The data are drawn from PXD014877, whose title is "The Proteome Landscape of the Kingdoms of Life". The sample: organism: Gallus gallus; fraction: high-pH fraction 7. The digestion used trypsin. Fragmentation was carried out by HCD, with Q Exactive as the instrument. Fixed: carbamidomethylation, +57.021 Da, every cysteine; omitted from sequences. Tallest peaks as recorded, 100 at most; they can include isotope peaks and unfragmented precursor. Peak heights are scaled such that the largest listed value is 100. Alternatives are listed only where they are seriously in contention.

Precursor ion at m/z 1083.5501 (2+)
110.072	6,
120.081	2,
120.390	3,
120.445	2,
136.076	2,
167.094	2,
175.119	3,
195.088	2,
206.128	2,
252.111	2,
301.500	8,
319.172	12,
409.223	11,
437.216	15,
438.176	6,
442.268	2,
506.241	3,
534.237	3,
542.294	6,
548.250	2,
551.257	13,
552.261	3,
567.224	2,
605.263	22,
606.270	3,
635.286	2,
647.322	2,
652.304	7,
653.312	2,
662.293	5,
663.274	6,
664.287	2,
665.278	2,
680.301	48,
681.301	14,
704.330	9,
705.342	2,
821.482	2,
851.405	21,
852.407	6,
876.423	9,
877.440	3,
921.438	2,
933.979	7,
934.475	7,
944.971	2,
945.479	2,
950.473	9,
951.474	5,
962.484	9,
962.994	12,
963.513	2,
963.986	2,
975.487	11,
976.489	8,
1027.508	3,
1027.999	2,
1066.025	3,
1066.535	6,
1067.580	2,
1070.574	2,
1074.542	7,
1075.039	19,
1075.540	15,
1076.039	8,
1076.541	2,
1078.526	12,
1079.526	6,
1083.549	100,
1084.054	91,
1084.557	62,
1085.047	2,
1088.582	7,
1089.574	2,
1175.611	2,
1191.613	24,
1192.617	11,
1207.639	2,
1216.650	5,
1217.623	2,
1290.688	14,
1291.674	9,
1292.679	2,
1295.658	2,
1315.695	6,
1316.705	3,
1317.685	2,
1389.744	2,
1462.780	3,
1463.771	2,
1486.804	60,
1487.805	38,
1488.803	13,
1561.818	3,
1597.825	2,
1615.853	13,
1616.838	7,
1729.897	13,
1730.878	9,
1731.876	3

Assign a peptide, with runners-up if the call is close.
* LEGHNEPVVLQVFVGNDSGR	0.99

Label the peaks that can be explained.
110.072 immonium H; 120.081 immonium F; 167.094 int GH-CO; 175.119 y1; 195.088 int GH; 252.111 int HN; 319.172 y3; 409.223 a4; 437.216 b4; 438.176 int EGHN; 534.237 b5-NH3; 548.250 y5; 551.257 b5; 552.261 b5 M+1; 605.263 y6; 606.270 y6 M+1; 652.304 a6; 653.312 a6 M+1; 662.293 b6-H2O; 663.274 b6-NH3; 680.301 b6; 681.301 b6 M+1; 704.330 y7; 851.405 y8; 852.407 y8 M+1; 876.423 b8; 933.979 y17^2+; 934.475 y17^2+ M+1; 950.473 y9; 951.474 y9 M+1; 962.484 y18^2+; 962.994 y18^2+ M+1; 975.487 b9; 976.489 b9 M+1; 1070.574 b10-H2O; 1074.542 precursor-H2O^2+; 1075.039 precursor-NH3^2+; 1075.540 precursor-NH3^2+ M+1; 1076.039 precursor-NH3^2+ M+2; 1076.541 precursor-NH3^2+ M+3; 1078.526 y10; 1079.526 y10 M+1; 1083.549 precursor^2+; 1084.054 precursor^2+ M+1; 1084.557 precursor^2+ M+2; 1088.582 b10; 1191.613 y11; 1192.617 y11 M+1; 1216.650 b11; 1290.688 y12; 1315.695 b12; 1316.705 b12 M+1; 1389.744 y13; 1462.780 b13; 1463.771 b13 M+1; 1486.804 y14; 1487.805 y14 M+1; 1488.803 y14 M+2; 1561.818 b14; 1597.825 y15-H2O; 1615.853 y15; 1729.897 y16

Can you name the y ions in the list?
y1, y3, y5, y6, y7, y8, y9, y10, y11, y12, y13, y14, y15, y16, y17 and y18.

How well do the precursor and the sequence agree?
We calculate m/z 1083.5505, so the error is -0.4 ppm.

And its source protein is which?
Nuclear factor of activated T-cells 5 (NFAT5, O94916, Homo sapiens), residues 318 to 337 (not unique: other genes encoding it, 10).

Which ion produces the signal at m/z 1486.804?
The m/z 1486.804 peak is y14, meaning the last 14 residues (PVVLQVFVGNDSGR), charge 1+.